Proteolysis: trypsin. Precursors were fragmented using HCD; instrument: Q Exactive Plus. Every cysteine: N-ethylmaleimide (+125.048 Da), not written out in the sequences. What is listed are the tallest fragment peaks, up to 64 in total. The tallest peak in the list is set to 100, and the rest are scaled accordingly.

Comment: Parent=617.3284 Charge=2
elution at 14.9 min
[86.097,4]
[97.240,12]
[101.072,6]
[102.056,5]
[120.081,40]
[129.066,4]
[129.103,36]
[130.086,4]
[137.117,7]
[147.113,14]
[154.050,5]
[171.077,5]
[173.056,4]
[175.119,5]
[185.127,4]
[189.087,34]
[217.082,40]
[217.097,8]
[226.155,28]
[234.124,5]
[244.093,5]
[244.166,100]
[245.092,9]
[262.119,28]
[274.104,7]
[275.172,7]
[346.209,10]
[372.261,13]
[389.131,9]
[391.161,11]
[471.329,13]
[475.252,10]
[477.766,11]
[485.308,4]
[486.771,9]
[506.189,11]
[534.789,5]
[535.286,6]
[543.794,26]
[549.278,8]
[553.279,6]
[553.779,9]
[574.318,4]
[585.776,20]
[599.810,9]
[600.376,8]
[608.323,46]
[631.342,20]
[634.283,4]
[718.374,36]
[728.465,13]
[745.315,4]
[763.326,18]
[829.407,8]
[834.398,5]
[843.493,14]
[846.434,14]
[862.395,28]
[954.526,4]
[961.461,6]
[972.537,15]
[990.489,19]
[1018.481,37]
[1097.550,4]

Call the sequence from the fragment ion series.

The precursor, m/z 617.3284 with charge state 2+, has neutral mass 1232.642 Da.

y series from the C-terminal end, starting value H2O + H+ (19.018):
y1 147.113: +128.095 = K
y2 244.166: +97.053 = P
y3 372.261: +128.095 = K
y4 471.329: +99.068 = V
y5 600.376: +129.047 = E
y6 728.465: +128.089 = K
y7 843.493: +115.028 = D
y8 972.537: +129.044 = E
MH+ minus the last y ion: 261.11 = a gap that may be F + N (this step gives no order)

The b series is read from the N-terminus and starts from a proton (1.007):
b2 262.119: +261.112 = a gap that may be F + N (this step gives no order)
b3 391.161: +129.042 = E
b4 506.189: +115.028 = D
b5 634.283: +128.094 = K
b6 763.326: +129.043 = E
b7 862.395: +99.069 = V
b8 990.489: +128.094 = K
MH+ less water exceeds the last b ion by 225.15, corresponding to a gap that may be K + P (this step gives no order)

The steps fix (261.112 Da)EDKEVKPK, where a mass stands for residues that they leave open.

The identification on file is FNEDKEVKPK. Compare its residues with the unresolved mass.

- FN: calculated 261.111, observed 261.112
Total: 1232.640 Da calculated, 1232.642 Da from the precursor.

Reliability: 99%
Peak assignments: 102.056 is immonium E | 120.081 is immonium F | 129.103 is y1-18 | 130.086 is y1-17 | 147.113 is y1 | 226.155 is y2-18 | 234.124 is a2 | 244.093 is NE internal | 244.166 is y2 | 245.092 is b2-17 | 262.119 is b2 | 372.261 is y3 | 391.161 is b3 | 471.329 is y4 | 477.766 is y8-18^2+ | 485.308 is KEVK internal | 486.771 is y8^2+ | 506.189 is b4 | 534.789 is y9-18^2+ | 535.286 is y9-17^2+ | 543.794 is y9^2+ | 600.376 is y5 | 608.323 is prec-18^2+ | 634.283 is b5 | 728.465 is y6 | 745.315 is b6-18 | 763.326 is b6 | 834.398 is a7 | 843.493 is y7 | 862.395 is b7 | 954.526 is y8-18 | 972.537 is y8 | 990.489 is b8
Probable second peptide in the scan: SEGDQSGVEAGAK [z=2] - 217.082 is b2 | 274.104 is b3 | 275.172 is y3 | 346.209 is y4 | 389.131 is b4 | 475.252 is y5 | 574.318 is y6 | 631.342 is y7 | 718.374 is y8 | 846.434 is y9 | 961.461 is y10 | 1018.481 is y11